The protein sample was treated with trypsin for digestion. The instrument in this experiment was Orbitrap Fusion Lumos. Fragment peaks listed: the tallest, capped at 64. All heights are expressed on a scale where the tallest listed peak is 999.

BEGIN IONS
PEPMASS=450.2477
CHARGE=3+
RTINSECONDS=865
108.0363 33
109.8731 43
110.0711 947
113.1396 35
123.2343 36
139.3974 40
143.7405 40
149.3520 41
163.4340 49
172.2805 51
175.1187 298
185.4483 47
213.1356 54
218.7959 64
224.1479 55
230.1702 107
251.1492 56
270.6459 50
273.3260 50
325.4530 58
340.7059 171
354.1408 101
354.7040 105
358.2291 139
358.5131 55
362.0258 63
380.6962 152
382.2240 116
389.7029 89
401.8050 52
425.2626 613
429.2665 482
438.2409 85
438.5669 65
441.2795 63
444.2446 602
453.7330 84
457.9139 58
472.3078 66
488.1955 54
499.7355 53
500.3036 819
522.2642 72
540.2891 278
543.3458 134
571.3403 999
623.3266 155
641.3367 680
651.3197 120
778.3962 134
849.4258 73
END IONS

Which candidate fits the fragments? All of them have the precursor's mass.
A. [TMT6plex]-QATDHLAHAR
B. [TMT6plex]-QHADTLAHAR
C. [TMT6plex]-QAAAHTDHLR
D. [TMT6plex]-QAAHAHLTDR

Answer: C
Count the b and y ions that match: 3 for A, 2 for B, 14 for C and 7 for D.

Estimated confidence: 99%
Marked peaks: 110.0711 (imm(H)) | 175.1187 (y1) | 213.1356 (y3^2) | 230.1702 (tag ion) | 251.1492 (internal-HL) | 270.6459 (y4^2) | 354.1408 (internal-HTD) | 354.7040 (b5^2) | 358.2291 (b1) | 380.6962 (y6-H2O^2) | 389.7029 (y6^2) | 425.2626 (y3) | 429.2665 (b2) | 444.2446 (precursor-H2O^3) | 453.7330 (b7-H2O^2) | 472.3078 (a3) | 500.3036 (b3) | 522.2642 (b8-H2O^2) | 540.2891 (y4) | 543.3458 (a4) | 571.3403 (b4) | 623.3266 (y5-H2O) | 641.3367 (y5) | 778.3962 (y6) | 849.4258 (y7)